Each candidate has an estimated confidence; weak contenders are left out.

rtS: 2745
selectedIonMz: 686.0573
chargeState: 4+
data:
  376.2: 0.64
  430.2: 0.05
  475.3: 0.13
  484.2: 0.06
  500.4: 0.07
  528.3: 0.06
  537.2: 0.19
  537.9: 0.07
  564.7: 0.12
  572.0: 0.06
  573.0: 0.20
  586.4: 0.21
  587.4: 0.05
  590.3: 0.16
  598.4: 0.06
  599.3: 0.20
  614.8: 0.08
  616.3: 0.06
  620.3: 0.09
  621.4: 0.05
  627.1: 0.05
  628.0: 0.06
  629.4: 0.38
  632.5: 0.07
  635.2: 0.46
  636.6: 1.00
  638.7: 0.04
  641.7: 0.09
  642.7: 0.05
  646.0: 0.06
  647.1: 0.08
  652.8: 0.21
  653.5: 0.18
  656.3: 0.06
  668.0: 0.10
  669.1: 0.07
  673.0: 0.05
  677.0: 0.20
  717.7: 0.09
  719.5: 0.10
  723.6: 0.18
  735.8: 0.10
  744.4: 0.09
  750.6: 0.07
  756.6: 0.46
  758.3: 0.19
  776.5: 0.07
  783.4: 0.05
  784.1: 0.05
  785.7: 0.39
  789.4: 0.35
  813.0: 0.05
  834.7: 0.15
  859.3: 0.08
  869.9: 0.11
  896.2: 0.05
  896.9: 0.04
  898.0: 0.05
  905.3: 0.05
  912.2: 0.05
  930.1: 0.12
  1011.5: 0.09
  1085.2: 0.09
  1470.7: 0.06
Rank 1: [TMT6plex]-QEEGADAS[Phospho]EEDPTPAGEEDVK[TMT6plex] (confidence 0.99)
Error: -0.2 ppm | Share of listed intensity explained: 47% | Cleavages seen: 10 of 20 | Source protein: Glutamate-rich protein 1 (ERICH1, Q86X53) | Protein's organism: Homo sapiens | Stretches of unproven order: Q1-E3, G4-A5, A7-E9, E10-D11, P12-T13, P14-E17
Ion assignments:
- y10++, 636.6
- y1, 376.2
- b13-H3PO4++, 785.7
- b10-H3PO4++, 629.4
- b3-NH3, 599.3
- y8++, 537.2
- y12++, 758.3
- y3, 590.3
- b13++, 834.7
- y2, 475.3
- b9-H3PO4++, 564.7
- b15-H3PO4++, 869.9
- b11++ or b12-H3PO4++, 735.8
- y4, 719.5
- b5, 744.4
- b19-H3PO4++, 1085.2
- b6, 859.3
- b4-NH3, 656.3
- b3, 616.3

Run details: The biological material was derived from Homo sapiens. Conditions of this sample: strain: HEK293T; material: cells; extract: phosphopeptide enrichment (Fe-NTA); fraction: 1. Digest: trypsin. Setup: Orbitrap Fusion Lumos, CID. Low-resolution MS/MS; allow 0.5 m/z on fragment masses.